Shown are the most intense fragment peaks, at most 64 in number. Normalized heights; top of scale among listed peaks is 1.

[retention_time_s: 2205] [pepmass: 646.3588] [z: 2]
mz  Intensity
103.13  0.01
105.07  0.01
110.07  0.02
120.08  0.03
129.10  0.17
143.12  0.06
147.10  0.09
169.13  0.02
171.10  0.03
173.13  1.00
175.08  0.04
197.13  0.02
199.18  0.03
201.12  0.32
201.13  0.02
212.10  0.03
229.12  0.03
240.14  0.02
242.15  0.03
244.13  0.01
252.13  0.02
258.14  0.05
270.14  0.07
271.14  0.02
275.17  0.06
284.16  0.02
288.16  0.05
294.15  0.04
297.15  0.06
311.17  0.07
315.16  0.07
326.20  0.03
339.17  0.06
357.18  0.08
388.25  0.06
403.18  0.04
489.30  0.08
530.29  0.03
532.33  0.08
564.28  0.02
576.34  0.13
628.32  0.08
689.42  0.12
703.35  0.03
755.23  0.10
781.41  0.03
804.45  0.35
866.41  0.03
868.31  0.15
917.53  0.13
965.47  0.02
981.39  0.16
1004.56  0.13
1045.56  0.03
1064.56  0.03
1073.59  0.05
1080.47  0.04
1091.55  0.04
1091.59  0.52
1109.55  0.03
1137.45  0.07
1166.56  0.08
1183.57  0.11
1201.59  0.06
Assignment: SISSIDLSTLQK
Est. probability: 99%
Other contenders: none close
Modifications: none; Formula: C55H98N14O21; Monoisotopic mass: 1290.7031 Da; Mass error: -0.0 ppm; Backbone bonds with an ion: 9 of 11; Order not shown by the fragments: S1-I2, Q11-K12
Ion assignments:
ion	m/z
y2	275.17
y3	388.25
y4	489.30
y5	576.34
y6	689.42
y7	804.45
y8	917.53
y9	1004.56
y10	1091.59
b2	201.12
b3	288.16
y2-NH3	258.14
y10-H2O	1073.59
b3-H2O	270.14
b4-H2O	357.18
a2	173.13
int ID	229.12
int LQ	242.15
int SSID	403.18

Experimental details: The digestion used trypsin.